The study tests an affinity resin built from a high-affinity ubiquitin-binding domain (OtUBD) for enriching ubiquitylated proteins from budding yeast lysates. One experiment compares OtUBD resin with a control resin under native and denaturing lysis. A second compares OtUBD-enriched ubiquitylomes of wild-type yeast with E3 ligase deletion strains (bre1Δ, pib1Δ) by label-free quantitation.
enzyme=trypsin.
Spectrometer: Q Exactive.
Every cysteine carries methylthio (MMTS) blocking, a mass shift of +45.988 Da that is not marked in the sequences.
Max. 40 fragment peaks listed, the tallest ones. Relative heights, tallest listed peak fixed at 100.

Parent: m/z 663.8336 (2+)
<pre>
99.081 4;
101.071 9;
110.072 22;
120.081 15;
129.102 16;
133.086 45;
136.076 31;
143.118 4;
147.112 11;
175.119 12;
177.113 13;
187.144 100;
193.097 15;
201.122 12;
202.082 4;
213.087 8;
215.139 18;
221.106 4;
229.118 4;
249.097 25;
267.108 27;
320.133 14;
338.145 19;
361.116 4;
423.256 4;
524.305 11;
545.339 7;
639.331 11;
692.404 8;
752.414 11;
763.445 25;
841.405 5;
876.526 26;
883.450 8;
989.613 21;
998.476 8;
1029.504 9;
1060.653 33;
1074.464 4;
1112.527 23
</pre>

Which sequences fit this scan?
TLNDMLDTYIK, 99%

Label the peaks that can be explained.
187.144 -> a(2), 136.076 -> Y immonium, 1112.527 -> y(9), 215.139 -> b(2), 129.102 -> y(1)-H2O, 752.414 -> y(6), 524.305 -> y(4), 639.331 -> y(5), 147.112 -> y(1), 998.476 -> y(8), 883.450 -> y(7), 361.116 -> internal NDM, 423.256 -> y(3)

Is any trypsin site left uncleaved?
None.